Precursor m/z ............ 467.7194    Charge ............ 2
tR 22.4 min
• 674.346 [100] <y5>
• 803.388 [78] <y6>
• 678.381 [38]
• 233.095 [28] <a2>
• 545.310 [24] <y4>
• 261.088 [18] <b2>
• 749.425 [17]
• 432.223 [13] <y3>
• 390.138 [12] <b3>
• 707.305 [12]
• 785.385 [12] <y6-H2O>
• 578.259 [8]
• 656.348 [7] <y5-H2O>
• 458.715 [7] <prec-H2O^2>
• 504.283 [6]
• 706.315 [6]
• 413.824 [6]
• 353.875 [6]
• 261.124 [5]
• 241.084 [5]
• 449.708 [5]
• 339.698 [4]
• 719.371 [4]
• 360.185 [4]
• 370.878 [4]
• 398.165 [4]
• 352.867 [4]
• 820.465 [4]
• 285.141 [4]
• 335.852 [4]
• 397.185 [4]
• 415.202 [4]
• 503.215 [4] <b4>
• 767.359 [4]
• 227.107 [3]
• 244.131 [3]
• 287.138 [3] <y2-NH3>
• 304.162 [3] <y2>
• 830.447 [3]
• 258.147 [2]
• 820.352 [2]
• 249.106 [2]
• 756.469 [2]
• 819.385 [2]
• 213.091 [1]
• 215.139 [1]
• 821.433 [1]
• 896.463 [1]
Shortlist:
  MEEIQER (confidence 0.99)
Modified residues: none | Formula: C37H63N11O15S | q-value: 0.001

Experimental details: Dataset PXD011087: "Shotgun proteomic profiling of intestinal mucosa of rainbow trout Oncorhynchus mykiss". Material from Oncorhynchus mykiss was analysed. Sample details: material: posterior intestinal mucosa; treatment: Yersinia ruckeri biotype 2 (A7959-11) bath exposure; time: 3 days post exposure; extract: FASP tryptic digest. Digestion was done with trypsin. What were the spectra measured on? TripleTOF 5600.